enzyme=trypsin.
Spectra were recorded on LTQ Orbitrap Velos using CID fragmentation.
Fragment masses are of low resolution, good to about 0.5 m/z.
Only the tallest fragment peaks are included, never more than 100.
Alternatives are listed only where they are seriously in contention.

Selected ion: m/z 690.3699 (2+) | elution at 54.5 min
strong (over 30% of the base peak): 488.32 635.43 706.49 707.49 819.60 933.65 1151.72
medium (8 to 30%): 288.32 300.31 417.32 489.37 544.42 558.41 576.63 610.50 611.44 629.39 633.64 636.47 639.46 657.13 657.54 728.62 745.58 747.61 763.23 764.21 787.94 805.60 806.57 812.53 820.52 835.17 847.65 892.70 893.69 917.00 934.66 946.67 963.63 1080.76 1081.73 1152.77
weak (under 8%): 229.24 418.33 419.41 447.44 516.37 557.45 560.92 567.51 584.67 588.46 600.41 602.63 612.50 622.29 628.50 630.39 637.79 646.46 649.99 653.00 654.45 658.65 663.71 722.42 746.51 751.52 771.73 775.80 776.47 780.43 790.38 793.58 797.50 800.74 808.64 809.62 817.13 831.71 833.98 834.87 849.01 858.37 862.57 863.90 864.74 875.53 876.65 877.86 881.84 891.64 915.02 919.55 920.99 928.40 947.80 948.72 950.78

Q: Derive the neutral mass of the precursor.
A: Computed: 1378.725 Da. Method: (m/z − 1.00728) × 2.

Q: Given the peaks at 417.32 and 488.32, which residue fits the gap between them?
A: The spacing of 71.00 matches alanine (A), whose residue mass is 71.04.

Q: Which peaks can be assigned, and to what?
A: {"288.32": "y2", "417.32": "y3", "488.32": "y4", "635.43": "y5", "706.49": "y6", "819.60": "y7", "933.65": "y8", "1080.76": "y9", "1151.72": "y10", "576.63": "y10 2+", "229.24": "b2", "300.31": "b3", "447.44": "b4", "745.58": "b7", "892.70": "b8", "963.63": "b9", "544.42": "b5-NH3", "875.53": "b8-NH3", "946.67": "b9-NH3", "419.41": "a4", "646.46": "a6", "418.33": "y3 iso1", "489.37": "y4 iso1", "636.47": "y5 iso1", "707.49": "y6 iso1", "746.51": "b7 iso1", "820.52": "y7 iso1", "934.66": "y8 iso1", "1081.73": "y9 iso1", "1152.77": "y10 iso1"}

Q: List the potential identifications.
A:
1. VEAFNLAFAELR, high

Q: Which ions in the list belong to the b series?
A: b2, b3, b4, b7, b8 and b9.

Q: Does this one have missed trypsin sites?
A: Count: 0.

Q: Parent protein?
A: Helix-loop-helix protein 1 (Nhlh1, Q02576), residues 88 to 99; number of other genes with the same peptide: 1.

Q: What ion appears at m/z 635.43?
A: m/z 635.43 corresponds to y5, i.e. the last 5 residues (FAELR), charge 1+.